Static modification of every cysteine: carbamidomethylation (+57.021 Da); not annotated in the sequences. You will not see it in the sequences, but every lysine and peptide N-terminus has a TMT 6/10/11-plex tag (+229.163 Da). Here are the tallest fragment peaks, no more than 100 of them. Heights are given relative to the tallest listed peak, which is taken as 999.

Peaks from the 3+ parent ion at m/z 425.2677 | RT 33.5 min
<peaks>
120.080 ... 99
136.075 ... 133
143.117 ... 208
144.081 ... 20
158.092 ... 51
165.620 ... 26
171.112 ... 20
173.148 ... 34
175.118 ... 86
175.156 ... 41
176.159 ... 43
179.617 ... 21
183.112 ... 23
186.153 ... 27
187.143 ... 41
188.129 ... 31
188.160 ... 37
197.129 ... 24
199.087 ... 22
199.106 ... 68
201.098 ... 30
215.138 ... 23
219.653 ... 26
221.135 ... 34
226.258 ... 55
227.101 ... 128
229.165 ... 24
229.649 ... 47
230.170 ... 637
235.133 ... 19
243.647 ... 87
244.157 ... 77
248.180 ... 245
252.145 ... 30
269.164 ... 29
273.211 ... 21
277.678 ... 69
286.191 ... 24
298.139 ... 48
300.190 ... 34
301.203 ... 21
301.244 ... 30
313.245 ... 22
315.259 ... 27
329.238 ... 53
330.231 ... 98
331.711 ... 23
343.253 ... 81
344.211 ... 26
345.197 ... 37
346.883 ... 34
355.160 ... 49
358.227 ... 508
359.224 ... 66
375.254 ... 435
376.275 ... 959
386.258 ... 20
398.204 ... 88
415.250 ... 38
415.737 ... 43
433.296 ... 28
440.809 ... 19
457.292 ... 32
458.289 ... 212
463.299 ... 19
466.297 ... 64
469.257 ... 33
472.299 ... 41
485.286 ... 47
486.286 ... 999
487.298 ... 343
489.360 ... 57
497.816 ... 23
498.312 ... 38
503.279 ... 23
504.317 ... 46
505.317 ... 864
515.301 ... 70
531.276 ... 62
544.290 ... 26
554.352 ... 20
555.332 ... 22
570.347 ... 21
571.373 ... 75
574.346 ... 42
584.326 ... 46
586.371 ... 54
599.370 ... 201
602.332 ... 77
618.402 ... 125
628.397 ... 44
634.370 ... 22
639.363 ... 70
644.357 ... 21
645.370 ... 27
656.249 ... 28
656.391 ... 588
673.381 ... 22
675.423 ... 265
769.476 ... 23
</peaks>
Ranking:
#1 QQLGIEK: 95%
Precursor mass error: +0.4 ppm; Share of listed intensity explained: 59%; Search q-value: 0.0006; Neutral mass: 1272.781 Da; Stretches of unproven order: none
Fragment matches:
376.275 → y1+
505.317 → y2+
618.402 → y3+
675.423 → y4+
358.227 → b1+
486.286 → b2+
599.370 → b3+
656.391 → b4+
769.476 → b5+
244.157 → y2-H2O++
469.257 → b2-NH3+
639.363 → b4-NH3+
330.231 → a1+
458.289 → a2+
571.373 → a3+
628.397 → a4+
143.117 → internal-LG-CO
171.112 → internal-LG
230.170 → cleaved tag

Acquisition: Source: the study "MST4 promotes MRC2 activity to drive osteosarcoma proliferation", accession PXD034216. Source species: Homo sapiens. Sample details: strain: SaOS-2; material: osteosarcoma cells; tmt mix: MST4 overexpression and empty vector control, three replicates each. Digestion was done with trypsin. Note that the data were acquired on Orbitrap Fusion with HCD fragmentation.